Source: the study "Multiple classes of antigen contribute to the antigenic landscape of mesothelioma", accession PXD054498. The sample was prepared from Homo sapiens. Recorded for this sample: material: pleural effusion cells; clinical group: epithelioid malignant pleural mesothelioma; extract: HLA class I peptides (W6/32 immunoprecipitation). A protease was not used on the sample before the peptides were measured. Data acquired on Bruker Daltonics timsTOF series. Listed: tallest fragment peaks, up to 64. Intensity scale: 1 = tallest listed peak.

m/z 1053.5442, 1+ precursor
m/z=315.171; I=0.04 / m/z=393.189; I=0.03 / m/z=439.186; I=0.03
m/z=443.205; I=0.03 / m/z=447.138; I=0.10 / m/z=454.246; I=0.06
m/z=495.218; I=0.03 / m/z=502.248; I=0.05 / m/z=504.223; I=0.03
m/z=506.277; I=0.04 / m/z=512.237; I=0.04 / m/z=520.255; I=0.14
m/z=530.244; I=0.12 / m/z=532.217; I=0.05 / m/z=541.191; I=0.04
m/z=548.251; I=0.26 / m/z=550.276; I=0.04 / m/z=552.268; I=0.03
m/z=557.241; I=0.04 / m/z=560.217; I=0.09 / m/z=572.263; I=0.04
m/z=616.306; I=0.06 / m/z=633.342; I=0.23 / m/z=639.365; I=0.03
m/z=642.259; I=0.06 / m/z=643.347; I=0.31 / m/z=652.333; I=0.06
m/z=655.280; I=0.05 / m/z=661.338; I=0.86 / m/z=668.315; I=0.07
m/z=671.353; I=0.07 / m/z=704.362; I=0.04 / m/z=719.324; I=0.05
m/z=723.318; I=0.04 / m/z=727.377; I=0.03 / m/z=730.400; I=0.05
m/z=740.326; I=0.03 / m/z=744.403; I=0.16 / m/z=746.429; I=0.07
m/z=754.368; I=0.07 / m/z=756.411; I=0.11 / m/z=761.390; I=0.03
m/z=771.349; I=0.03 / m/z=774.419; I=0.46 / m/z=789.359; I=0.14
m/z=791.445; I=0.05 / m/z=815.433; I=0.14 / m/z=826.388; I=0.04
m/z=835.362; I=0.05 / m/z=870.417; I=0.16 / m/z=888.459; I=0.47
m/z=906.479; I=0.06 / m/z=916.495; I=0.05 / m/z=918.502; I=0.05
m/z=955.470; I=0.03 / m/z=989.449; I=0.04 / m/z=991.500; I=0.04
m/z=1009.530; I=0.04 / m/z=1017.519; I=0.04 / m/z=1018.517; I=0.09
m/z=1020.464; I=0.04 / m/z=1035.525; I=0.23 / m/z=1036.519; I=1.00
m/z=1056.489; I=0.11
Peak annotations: b4-18 (393.19), a5 (520.26), b5-18 (530.24), b5 (548.25), a6 (633.34), y5 (643.35), b6 (661.34), y6-17 (727.38), y6 (744.40), a7 (746.43), b7-18 (756.41), b7 (774.42), y7 (815.43), b8 (888.46), y8 (916.50), prec-18 (1035.53), prec-17 (1036.52)
Proposed sequence: HTATHILNF (firm)
Modifications: none | Monoisotopic mass: 1052.5403 Da | Error: -3.2 ppm | Backbone bonds with an ion: 8 of 8 | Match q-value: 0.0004 | Protein's organism: Homo sapiens | Observed mass: 1052.537 Da | Order not fixed by the main ion series: none